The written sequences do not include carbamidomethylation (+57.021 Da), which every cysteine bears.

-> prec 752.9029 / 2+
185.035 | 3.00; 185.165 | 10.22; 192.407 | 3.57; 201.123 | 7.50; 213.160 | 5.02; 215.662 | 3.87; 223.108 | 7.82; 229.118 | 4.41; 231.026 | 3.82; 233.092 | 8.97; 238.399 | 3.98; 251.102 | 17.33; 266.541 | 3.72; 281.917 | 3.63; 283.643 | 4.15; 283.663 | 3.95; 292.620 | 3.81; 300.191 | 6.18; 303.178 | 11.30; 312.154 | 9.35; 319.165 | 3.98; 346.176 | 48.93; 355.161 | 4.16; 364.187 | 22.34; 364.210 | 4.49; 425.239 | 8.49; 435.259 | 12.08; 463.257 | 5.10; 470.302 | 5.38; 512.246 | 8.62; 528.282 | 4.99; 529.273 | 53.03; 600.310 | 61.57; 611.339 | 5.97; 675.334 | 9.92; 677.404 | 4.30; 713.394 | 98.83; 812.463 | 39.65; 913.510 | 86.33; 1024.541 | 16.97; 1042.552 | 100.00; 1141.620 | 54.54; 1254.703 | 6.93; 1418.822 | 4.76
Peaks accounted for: 303.178 y3 +GAR, 529.273 y5 +PE, 600.310 y6 +A, 713.394 y7 +L, 812.463 y8 +V, 913.510 y9 +T, 1042.552 y10 +E, 1141.620 y11 +V, 1254.703 y12 +L, 251.102 b2 +YS, 364.187 b3 +L, 463.257 b4 +V, 512.246 y5-NH3, 1024.541 y10-H2O, 233.092 b2-H2O, 346.176 b3-H2O, 675.334 b6-H2O, 223.108 a2, 435.259 a4, 185.165 internal LV-CO, 201.123 internal SL, 213.160 internal LV, 229.118 internal VE, 300.191 internal SLV, 355.161 internal APEG
Call: YSLVETVLAPEGAR
Reliability: 99%
Modifications: none
Mass error: -1.4 ppm
Backbone bonds with an ion: 9 of 13
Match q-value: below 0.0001

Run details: Organism of origin: Thermochaetoides thermophila. Mitochondrial complex I was purified from the thermophilic fungus Chaetomium thermophilum for a cryo-EM structure study. A single proteomic run checks the protein composition of the purified complex. The sample: material: purified mitochondrial complex I. Proteins were proteolysed with trypsin. Data were collected with HCD fragmentation on Orbitrap Fusion Lumos.